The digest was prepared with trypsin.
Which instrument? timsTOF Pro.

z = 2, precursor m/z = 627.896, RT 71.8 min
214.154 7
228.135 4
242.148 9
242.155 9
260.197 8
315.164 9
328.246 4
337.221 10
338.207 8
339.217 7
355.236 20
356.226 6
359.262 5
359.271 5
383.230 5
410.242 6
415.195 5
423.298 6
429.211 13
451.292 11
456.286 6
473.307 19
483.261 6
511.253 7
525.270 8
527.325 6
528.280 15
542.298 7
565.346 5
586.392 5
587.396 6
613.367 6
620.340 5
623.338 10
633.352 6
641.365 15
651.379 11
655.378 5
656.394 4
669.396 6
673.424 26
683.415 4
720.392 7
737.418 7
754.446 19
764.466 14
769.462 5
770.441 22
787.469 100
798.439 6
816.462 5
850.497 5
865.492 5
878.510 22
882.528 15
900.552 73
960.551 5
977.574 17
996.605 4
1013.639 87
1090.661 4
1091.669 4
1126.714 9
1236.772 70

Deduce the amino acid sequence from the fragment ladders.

The precursor ion (m/z 627.896, charge 2+) has a neutral mass of 1253.777 Da.

The y-ion series, read from the C-terminus, with a start of 19.018 (water plus a proton):
y2 260.197: +241.179 = a gap that fits K + L/I (order open)
y3 359.262: +99.065 = V
y4 473.307: +114.045 = N
y5 586.392: +113.085 = L/I
y6 673.424: +87.032 = S
y7 787.469: +114.045 = N
y8 900.552: +113.083 = L/I
y9 1013.639: +113.087 = L/I
y10 1126.714: +113.075 = L/I
Interval from the last y ion to the full peptide (MH+): 128.07 = Q

b series, reading in from the N-terminus, initial value a proton (1.007):
b2 242.148: +241.141 = a gap that fits L/I + Q (order open)
b3 355.236: +113.088 = L/I
b 669.396: +314.160 = a gap that fits K + W (order open)

What the steps support is QLLLNSLNV<gap 241.179>; they leave the rest open. I and L are not distinguished.

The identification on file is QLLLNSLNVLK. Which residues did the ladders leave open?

241.179 = LK (calculated 241.179)
The whole peptide comes to 1253.771 Da, against 1253.777 measured.

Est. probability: 0.99
Fragment assignments: 260.197 [y2], 359.262 [y3], 473.307 [y4], 586.392 [y5], 673.424 [y6], 337.221 [y6^2], 787.469 [y7], 900.552 [y8], 1013.639 [y9], 1126.714 [y10], 242.148 [b2], 355.236 [b3], 669.396 [b6], 456.286 [y4-17], 656.394 [y6-17], 769.462 [y7-18], 770.441 [y7-17], 882.528 [y8-18], 996.605 [y9-17], 338.207 [b3-17], 451.292 [b4-17], 565.346 [b5-17], 651.379 [b6-18], 764.466 [b7-18], 878.510 [b8-18], 977.574 [b9-18], 1090.661 [b10-18], 214.154 [a2], 228.135 [int(LN)], 315.164 [int(LNS)], 429.211 [int(NSLN)], 1091.669 [b10-18 iso1]